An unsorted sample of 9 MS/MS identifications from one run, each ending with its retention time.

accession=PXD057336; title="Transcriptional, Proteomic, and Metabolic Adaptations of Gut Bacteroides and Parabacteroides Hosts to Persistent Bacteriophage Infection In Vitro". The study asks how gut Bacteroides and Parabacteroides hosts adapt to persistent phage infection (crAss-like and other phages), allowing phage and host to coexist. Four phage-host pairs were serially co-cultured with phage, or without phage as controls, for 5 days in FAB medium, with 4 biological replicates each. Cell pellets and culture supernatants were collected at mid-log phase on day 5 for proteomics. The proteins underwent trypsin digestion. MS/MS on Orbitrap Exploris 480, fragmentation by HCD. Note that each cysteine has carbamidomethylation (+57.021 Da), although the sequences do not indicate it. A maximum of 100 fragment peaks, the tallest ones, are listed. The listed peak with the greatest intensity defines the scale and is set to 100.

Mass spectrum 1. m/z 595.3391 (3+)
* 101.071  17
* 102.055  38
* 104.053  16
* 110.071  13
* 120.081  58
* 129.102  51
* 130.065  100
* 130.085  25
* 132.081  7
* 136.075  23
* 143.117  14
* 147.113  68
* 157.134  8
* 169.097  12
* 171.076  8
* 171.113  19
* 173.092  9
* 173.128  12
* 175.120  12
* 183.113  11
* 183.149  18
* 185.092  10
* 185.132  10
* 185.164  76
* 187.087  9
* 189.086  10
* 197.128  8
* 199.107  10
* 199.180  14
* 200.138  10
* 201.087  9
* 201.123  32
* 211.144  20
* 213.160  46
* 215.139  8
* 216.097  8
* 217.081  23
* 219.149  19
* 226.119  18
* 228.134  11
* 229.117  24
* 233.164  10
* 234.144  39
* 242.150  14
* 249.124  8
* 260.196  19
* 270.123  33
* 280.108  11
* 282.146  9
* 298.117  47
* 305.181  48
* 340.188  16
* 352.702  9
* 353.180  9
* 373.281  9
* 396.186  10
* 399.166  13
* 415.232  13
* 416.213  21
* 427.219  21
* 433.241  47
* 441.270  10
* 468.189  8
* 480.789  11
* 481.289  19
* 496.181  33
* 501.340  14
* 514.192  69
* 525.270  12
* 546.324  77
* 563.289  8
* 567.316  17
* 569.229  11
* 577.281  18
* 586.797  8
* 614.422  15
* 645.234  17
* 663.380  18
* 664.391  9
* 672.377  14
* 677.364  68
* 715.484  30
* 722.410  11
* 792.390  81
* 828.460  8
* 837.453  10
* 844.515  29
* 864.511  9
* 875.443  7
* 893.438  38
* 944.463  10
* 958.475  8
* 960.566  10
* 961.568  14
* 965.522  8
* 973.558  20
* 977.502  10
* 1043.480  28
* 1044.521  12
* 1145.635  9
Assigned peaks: {"y1 +K": 147.113, "y2 +L": 260.196, "y3 +I": 373.281, "y4 +Q": 501.340, "y5 +L": 614.422, "y7 +ET": 844.515, "y8 +E": 973.558, "y10 +TA": 1145.635, "y12²⁺ +PT": 672.377, "b2 +VI": 213.160, "b4 +VE": 441.270, "y1-H2O": 129.102, "y1-NH3": 130.085, "b7-H2O": 722.410, "a2": 185.164, "imm. Q": 101.071, "imm. E": 102.055}
Ranking: {"VIVEPTTAEETLQILK": "99%"}
RT (min): 93.6

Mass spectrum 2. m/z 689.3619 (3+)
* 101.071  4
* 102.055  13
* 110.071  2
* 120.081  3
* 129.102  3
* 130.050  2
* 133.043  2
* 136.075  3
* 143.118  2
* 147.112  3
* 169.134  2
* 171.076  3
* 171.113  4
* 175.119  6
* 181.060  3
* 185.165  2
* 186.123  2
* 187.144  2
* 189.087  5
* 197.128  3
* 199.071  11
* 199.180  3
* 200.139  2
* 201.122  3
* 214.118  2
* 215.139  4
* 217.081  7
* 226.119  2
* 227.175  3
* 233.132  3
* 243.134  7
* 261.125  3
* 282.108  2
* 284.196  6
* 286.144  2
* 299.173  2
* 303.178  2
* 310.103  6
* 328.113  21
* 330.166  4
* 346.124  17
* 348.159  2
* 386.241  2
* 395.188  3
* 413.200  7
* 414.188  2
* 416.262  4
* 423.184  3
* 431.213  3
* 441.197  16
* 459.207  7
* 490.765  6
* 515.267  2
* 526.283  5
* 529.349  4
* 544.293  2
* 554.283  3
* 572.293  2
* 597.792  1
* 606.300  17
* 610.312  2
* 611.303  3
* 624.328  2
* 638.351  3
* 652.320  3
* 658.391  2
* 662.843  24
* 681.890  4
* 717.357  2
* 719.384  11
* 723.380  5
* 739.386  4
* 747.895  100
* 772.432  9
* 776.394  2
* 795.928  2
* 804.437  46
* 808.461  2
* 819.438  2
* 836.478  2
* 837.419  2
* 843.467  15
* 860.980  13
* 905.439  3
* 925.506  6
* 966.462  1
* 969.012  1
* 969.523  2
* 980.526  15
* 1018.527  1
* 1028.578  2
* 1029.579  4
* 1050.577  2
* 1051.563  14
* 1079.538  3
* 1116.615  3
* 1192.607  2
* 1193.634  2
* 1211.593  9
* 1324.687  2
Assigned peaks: {"y1 +R": 175.119, "y2 +Q": 303.178, "y3 +L": 416.262, "y4 +I": 529.349, "y5 +E": 658.391, "y6 +N": 772.432, "y7 +A": 843.467, "y8 +H": 980.526, "y8²⁺": 490.765, "y9 +A": 1051.563, "y9²⁺": 526.283, "y10 +C": 1211.593, "y10²⁺": 606.300, "y11 +L": 1324.687, "y11²⁺": 662.843, "y12²⁺ +L": 719.384, "y13²⁺ +G": 747.895, "y14²⁺ +L": 804.437, "y15²⁺ +L": 860.980, "y16²⁺ +E": 925.506, "y17²⁺ +S": 969.012, "b2 +ES": 217.081, "b3 +E": 346.124, "b4 +L": 459.207, "b5 +L": 572.293, "y10-NH3²⁺": 597.792, "y13-NH3²⁺": 739.386, "y14-NH3²⁺": 795.928, "b2-H2O": 199.071, "b3-H2O": 328.113, "b4-H2O": 441.197, "b5-H2O": 554.283, "b6-H2O": 611.303, "a1": 102.055, "a2": 189.087, "a4": 431.213, "a5": 544.293, "LG-CO internal": 143.118, "LG internal": 171.113, "LL-CO internal": 199.180, "EL-CO internal": 215.139, "LL internal": 227.175, "EL internal": 243.134, "LLG internal": 284.196, "SEL internal": 330.166, "imm. Q": 101.071, "imm. H": 110.071, "imm. C(cam)": 133.043}
Ranking: {"ESELLGLLCAHANEILQR": "99%"}
RT (min): 101.8

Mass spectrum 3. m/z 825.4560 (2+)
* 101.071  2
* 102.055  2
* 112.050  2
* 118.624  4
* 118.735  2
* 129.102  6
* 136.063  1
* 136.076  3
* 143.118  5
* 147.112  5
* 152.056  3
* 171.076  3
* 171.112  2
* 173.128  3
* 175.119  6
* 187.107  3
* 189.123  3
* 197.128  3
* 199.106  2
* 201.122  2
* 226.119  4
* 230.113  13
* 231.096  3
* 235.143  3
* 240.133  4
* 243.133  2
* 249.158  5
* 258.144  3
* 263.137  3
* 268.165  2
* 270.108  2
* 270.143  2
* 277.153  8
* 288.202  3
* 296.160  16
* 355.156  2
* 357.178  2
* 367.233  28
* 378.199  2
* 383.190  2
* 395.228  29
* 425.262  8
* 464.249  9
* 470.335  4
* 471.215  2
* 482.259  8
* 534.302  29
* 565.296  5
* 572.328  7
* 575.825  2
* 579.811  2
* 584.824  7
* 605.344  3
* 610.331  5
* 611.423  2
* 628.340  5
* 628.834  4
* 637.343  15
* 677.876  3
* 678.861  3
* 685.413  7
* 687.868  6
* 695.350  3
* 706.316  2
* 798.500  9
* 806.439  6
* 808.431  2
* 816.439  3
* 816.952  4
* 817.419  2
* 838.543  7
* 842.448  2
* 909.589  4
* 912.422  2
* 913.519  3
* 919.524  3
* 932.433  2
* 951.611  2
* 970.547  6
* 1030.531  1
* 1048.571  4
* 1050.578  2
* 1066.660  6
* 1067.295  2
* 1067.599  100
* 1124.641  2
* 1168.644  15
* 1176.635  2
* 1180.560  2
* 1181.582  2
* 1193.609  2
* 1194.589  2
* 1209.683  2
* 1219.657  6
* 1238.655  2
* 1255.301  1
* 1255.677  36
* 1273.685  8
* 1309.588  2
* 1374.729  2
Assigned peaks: {"y1 +R": 175.119, "y2 +I": 288.202, "y3 +H": 425.262, "y4 +F": 572.328, "y5 +L": 685.413, "y6 +I": 798.500, "y7 +D": 913.519, "y8 +G": 970.547, "y9 +P": 1067.599, "y9²⁺": 534.302, "y10 +T": 1168.644, "y10²⁺": 584.824, "y11 +S": 1255.677, "y11²⁺": 628.340, "y12²⁺ +V": 677.876, "b3 +[Gln->pyro-Glu]-QIA": 296.160, "b4 +V": 395.228, "b5 +S": 482.259, "y9-NH3": 1050.578, "y10-H2O²⁺": 575.825, "y11-NH3": 1238.655, "b4-NH3": 378.199, "b5-H2O": 464.249, "b6-H2O": 565.296, "a2": 197.128, "a3": 268.165, "a4": 367.233, "AV-CO internal": 143.118, "AV internal": 171.112, "VS internal": 187.107, "TP internal": 199.106, "AVS-H2O internal": 240.133, "AVS internal": 258.144, "PGD internal": 270.108, "PGDI internal": 383.190, "imm. Q": 101.071}
Ranking: {"[Gln->pyro-Glu]-QIAVSTPGDILFHIR": "99%"}
Apparently also in the isolation window: LYTPQEISAM[Oxidation]ILQK (2+, m/z 825.94): y1 147.112, b2 277.153, y7 806.439, y8 919.524, y9 1048.571, y11 1273.685, y12 1374.729
RT (min): 110.7

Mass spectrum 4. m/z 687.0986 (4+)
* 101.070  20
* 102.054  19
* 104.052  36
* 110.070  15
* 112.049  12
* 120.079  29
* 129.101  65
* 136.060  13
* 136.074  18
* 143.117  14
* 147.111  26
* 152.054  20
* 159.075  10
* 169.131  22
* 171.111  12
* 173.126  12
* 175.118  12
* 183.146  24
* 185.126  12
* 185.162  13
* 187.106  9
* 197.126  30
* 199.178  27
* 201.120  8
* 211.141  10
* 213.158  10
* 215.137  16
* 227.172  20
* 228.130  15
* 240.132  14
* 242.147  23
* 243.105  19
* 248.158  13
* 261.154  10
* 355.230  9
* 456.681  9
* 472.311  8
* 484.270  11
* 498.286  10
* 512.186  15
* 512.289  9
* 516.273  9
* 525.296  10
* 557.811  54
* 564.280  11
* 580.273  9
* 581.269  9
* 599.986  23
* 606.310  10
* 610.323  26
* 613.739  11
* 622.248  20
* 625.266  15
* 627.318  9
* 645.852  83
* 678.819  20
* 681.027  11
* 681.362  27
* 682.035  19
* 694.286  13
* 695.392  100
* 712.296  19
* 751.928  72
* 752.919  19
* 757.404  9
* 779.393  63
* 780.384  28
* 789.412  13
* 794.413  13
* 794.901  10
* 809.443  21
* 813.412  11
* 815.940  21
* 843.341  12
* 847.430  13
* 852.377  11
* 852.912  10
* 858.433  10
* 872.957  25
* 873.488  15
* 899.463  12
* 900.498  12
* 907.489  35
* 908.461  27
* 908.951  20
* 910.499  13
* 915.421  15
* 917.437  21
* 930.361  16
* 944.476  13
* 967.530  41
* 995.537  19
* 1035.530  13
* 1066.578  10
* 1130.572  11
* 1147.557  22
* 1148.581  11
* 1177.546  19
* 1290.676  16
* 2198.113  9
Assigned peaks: {"y1 +K": 147.111, "y2 +T": 248.158, "y7": 779.393, "y8 +K": 907.489, "y9 +Q": 1035.530, "y11²⁺ +AL": 610.323, "y12 +A": 1290.676, "y12²⁺": 645.852, "y13²⁺ +V": 695.392, "y14²⁺ +L": 751.928, "y15²⁺ +Q": 815.940, "b4": 512.186, "b5 +L": 625.266, "b6 +S": 712.296, "b7 +M": 843.341, "b8 +S": 930.361, "b11²⁺ +ANQ": 622.248, "b12²⁺ +L": 678.819, "y1-H2O": 129.101, "b6-H2O": 694.286, "b8-H2O²⁺": 456.681, "b11-NH3²⁺": 613.739, "VAA internal": 242.147, "LVAA internal": 355.230, "imm. Q": 101.070, "imm. E": 102.054, "imm. M": 104.052, "imm. H": 110.070, "imm. F": 120.079}
Ranking: {"MNHELSMSANQLVAALQKPASEFTK": "99%"}
RT (min): 116.7

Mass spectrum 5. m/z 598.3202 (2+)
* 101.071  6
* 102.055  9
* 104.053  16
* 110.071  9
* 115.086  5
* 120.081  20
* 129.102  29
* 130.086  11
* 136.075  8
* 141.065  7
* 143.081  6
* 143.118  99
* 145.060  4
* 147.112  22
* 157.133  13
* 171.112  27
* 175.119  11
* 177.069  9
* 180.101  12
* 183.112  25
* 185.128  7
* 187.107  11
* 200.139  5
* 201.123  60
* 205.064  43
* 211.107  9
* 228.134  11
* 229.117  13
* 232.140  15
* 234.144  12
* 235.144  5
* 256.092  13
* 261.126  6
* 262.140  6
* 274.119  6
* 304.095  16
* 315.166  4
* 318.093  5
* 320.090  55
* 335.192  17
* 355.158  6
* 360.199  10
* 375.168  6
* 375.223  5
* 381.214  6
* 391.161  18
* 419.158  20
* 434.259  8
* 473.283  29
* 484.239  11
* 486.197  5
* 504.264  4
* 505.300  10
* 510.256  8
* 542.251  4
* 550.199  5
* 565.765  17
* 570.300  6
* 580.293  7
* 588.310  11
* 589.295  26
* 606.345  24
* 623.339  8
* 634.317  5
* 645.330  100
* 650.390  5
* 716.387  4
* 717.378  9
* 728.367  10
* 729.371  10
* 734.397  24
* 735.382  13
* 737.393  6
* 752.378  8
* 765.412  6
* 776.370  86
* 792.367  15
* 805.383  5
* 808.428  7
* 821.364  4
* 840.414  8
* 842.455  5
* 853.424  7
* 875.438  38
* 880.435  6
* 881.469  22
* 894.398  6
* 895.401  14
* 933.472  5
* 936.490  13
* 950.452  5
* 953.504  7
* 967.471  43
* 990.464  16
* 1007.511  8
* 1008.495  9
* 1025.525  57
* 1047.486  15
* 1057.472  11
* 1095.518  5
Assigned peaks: {"y1 +K": 147.112, "y2 +S": 234.144, "y3 +T": 335.192, "y4 +V": 434.259, "y5 +A": 505.300, "y6 +T": 606.345, "y7 +Q": 734.397, "y8 +F": 881.469, "y10 +GS": 1025.525, "b2 +GI": 171.112, "b3 +G": 228.134, "b4 +S": 315.166, "y1-H2O": 129.102, "y1-NH3": 130.086, "y7-H2O": 716.387, "y7-NH3": 717.378, "y10-H2O": 1007.511, "y10-NH3": 1008.495, "y10-H2O²⁺": 504.264, "a2": 143.118, "a3": 200.139, "imm. Q": 101.071, "imm. F": 120.081}
Ranking: {"GIGSFQTAVTSK": "99%"}
Apparently also in the isolation window: M[Oxidation]GDVMGDLQGR (2+, m/z 597.76): y1 175.119, b2 205.064, y2 232.140, b3 320.090, y3 360.199, b4 419.158, y4 473.283, b5 550.199, y5 588.310, y6 645.330, y7 776.370, y8 875.438, y9 990.464, y10 1047.486
RT (min): 54.2

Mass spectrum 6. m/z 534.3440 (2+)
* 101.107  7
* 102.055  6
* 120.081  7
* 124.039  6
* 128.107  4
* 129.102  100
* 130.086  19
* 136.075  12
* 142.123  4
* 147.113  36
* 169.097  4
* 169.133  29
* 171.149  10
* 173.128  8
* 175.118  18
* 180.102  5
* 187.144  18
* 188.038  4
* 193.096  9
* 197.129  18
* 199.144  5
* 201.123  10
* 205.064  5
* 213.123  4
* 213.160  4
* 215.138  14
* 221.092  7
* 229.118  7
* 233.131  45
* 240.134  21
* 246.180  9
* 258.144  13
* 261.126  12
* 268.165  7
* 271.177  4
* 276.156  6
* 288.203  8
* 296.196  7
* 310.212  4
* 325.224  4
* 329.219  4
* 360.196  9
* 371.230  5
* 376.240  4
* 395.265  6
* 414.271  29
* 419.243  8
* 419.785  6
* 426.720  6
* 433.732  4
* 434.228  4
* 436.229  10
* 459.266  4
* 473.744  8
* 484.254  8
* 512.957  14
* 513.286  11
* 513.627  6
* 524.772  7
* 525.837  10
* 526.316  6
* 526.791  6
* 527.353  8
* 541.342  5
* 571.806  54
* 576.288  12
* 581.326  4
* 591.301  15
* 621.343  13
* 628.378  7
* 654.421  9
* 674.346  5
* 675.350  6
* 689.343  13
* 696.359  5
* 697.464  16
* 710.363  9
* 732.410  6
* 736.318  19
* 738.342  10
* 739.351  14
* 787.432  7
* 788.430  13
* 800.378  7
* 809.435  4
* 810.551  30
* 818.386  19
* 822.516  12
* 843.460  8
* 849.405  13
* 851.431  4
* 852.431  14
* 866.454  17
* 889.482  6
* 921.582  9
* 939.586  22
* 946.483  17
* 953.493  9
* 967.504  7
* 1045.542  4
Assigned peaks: {"y1 +K": 147.113, "y2 +V": 246.180, "y4 +PA": 414.271, "y5 +L": 527.353, "y7 +GI": 697.464, "y8 +L": 810.551, "y9 +E": 939.586, "b2 +KE": 258.144, "b3 +L": 371.230, "b5 +GI": 541.342, "b6 +L": 654.421, "b7²⁺ +P": 376.240, "b8 +A": 822.516, "b9 +V": 921.582, "y1-H2O": 129.102, "y1-NH3": 130.086, "b2-H2O": 240.134, "a1": 101.107, "precursor-NH3²⁺": 525.837, "PAV internal": 268.165, "ILPA internal": 395.265, "imm. E": 102.055}
Ranking: {"KELGILPAVK": "99%"}
Apparently also in the isolation window: M[Oxidation]IVVPVKEGENIEK (3+, m/z 534.29): b2 261.126, y2 276.156, b3 360.196, b4 459.266, y6 689.343, y7 818.386, y8 946.483
RT (min): 55.5

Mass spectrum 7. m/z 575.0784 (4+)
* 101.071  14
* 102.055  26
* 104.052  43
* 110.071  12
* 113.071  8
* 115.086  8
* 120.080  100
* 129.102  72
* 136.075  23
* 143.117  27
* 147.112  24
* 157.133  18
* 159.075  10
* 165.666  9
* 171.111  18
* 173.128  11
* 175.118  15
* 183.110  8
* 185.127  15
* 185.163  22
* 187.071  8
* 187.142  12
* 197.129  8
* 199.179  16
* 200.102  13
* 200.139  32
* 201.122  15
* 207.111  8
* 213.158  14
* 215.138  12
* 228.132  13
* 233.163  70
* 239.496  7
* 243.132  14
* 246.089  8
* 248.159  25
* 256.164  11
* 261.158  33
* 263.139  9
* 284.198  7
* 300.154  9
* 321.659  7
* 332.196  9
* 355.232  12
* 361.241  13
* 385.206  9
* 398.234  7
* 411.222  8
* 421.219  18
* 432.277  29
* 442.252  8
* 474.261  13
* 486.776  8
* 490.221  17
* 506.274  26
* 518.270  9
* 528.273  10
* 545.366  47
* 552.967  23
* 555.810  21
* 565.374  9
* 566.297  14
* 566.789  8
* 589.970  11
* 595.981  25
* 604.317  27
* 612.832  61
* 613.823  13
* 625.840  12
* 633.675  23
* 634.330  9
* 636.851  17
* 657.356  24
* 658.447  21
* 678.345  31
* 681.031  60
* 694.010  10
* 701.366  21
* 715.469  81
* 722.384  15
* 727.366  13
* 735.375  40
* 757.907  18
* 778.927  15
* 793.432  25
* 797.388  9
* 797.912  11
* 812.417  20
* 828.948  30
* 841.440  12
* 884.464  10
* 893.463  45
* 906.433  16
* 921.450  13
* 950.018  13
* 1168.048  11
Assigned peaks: {"y1 +K": 147.112, "y2 +T": 248.159, "y3 +L": 361.241, "y4 +A": 432.277, "y5 +I": 545.366, "y6 +L": 658.447, "y7 +G": 715.469, "b2 +KA": 200.139, "b10²⁺": 506.274, "b11²⁺ +V": 555.810, "b12²⁺ +N": 612.832, "b13²⁺ +M": 678.345, "b14²⁺ +N": 735.375, "b15³⁺ +L": 528.273, "y1-H2O": 129.102, "y16-NH3²⁺": 841.440, "b2-NH3": 183.110, "b12-NH3²⁺": 604.317, "LGL internal": 284.198, "GLIA internal": 355.232, "imm. E": 102.055, "imm. M": 104.052}
Ranking: {"KAASIKDAPEVNMNLGLIALTK": "99%"}
RT (min): 119.9

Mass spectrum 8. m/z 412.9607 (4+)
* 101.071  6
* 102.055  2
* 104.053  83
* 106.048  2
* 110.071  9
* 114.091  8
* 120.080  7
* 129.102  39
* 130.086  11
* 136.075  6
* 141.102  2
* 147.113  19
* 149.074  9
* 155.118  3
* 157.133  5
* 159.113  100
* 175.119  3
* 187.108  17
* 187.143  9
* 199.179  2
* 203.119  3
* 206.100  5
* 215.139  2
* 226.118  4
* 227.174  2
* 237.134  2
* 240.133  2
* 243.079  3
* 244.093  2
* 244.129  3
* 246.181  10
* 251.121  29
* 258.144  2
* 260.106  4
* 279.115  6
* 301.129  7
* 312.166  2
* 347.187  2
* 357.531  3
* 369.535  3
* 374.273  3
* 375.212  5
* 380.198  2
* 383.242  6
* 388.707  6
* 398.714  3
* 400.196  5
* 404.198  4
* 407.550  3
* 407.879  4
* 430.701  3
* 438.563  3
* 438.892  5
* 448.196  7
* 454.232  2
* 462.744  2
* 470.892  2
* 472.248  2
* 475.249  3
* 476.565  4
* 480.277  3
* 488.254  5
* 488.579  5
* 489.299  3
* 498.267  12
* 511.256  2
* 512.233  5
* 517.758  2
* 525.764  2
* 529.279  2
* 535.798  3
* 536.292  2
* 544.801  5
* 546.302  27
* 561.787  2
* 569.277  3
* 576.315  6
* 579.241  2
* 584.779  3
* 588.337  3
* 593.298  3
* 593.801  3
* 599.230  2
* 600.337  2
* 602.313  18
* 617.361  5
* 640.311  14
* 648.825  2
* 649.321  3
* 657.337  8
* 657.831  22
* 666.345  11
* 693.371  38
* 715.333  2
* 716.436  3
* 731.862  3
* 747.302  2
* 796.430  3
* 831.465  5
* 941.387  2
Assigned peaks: {"y1 +K": 147.113, "y2 +V": 246.181, "y3 +K": 374.273, "y4 +D": 489.299, "y5 +Q": 617.361, "y6 +V": 716.436, "y7 +D": 831.465, "y8²⁺ +K": 480.277, "y9²⁺ +E": 544.801, "y10²⁺ +D": 602.313, "y11²⁺ +Q": 666.345, "y12²⁺ +M": 731.862, "b2 +SV": 187.108, "y1-H2O": 129.102, "y1-NH3": 130.086, "y5-NH3": 600.337, "y9-H2O²⁺": 535.798, "y9-NH3²⁺": 536.292, "y10-NH3²⁺": 593.801, "y11-H2O²⁺": 657.337, "y11-NH3²⁺": 657.831, "a2": 159.113, "EK-H2O internal": 240.133, "QD internal": 244.093, "KD internal": 244.129, "EK internal": 258.144, "MQ internal": 260.106, "imm. Q": 101.071, "imm. E": 102.055, "imm. M": 104.053}
Ranking: {"SVMQDEKDVQDKVK": "99%"}
RT (min): 40.2

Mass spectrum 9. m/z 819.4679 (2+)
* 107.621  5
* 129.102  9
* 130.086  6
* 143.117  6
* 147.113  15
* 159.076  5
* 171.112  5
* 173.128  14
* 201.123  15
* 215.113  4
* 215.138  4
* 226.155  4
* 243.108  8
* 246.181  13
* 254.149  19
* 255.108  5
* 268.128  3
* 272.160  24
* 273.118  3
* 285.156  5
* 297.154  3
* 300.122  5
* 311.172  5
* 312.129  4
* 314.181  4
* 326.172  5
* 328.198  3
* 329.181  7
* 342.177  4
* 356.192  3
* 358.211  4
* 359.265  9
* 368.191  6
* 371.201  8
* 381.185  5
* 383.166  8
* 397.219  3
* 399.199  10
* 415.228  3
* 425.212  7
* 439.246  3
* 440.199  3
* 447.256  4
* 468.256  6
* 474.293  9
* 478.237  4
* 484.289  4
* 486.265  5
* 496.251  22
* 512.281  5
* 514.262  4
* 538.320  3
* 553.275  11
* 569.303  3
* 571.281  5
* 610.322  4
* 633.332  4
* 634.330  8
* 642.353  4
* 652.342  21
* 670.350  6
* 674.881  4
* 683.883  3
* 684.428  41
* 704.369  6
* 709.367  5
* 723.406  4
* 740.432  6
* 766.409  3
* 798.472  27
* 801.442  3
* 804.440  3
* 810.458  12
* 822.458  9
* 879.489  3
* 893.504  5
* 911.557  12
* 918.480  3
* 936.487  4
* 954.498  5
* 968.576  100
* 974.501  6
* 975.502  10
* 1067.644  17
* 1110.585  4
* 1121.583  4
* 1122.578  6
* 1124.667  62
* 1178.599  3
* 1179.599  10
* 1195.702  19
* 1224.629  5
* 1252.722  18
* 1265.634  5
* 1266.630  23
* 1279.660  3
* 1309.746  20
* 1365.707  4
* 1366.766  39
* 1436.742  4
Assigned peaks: {"y1 +K": 147.113, "y2 +V": 246.181, "y3 +I": 359.265, "y4 +D": 474.293, "y6 +PL": 684.428, "y7 +N": 798.472, "y8 +L": 911.557, "y9 +G": 968.576, "y10 +V": 1067.644, "y11 +G": 1124.667, "y12 +A": 1195.702, "y13 +G": 1252.722, "y14 +G": 1309.746, "y15 +G": 1366.766, "y15²⁺": 683.883, "y16²⁺ +I": 740.432, "b2 +GT": 159.076, "b3 +I": 272.160, "b4 +G": 329.181, "b7 +GGA": 514.262, "b8 +G": 571.281, "b9 +V": 670.350, "b12 +GLN": 954.498, "b15 +PLD": 1279.660, "y1-H2O": 129.102, "y1-NH3": 130.086, "y15-H2O²⁺": 674.881, "b3-H2O": 254.149, "b4-H2O": 311.172, "b5-H2O": 368.191, "b6-H2O": 425.212, "b7-H2O": 496.251, "b8-H2O": 553.275, "b9-H2O": 652.342, "b10-H2O": 709.367, "b12-H2O": 936.487, "a7": 486.265, "a9": 642.353, "precursor-H2O²⁺": 810.458, "IG-CO internal": 143.117, "IG internal": 171.112, "TI internal": 215.138, "GGGA internal": 243.108, "GLN internal": 285.156, "PLD internal": 326.172, "PLDIV internal": 538.320}
Ranking: {"GTIGGGAGVGLNPLDIVK": "99%"}
Apparently also in the isolation window: TVAVSGFGNVAWGAATK (2+, m/z 818.43): b2 201.123, y5 447.256, y6 633.332, y7 704.369, y10 974.501, y12 1178.599
RT (min): 93.1